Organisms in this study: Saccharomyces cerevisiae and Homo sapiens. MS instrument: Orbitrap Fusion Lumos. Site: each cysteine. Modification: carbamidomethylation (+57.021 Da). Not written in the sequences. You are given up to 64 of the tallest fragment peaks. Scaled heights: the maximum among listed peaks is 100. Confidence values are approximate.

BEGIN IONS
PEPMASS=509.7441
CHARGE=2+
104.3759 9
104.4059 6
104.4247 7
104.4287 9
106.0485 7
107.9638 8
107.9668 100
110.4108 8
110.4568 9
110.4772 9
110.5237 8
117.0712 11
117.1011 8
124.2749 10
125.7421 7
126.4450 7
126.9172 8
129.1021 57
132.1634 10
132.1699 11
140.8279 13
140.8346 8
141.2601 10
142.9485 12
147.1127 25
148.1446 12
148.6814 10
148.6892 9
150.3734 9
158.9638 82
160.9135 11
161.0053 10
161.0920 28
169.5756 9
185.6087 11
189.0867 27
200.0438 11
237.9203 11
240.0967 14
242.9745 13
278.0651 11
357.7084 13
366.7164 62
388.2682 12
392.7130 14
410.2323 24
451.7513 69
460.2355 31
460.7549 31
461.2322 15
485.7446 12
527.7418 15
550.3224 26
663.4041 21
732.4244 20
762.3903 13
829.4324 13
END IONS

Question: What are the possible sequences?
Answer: TSS(ph)ITSSKK
Reliability: 0.98

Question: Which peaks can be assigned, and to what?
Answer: 129.1021 is y1-H2O | 147.1127 is y1 | 161.0920 is a2 | 189.0867 is b2 | 366.7164 is y7-H3PO4 2+ | 410.2323 is y8-H3PO4 2+ | 460.7549 is parent-H3PO4 2+ | 550.3224 is y5 | 663.4041 is y6 | 732.4244 is y7-H3PO4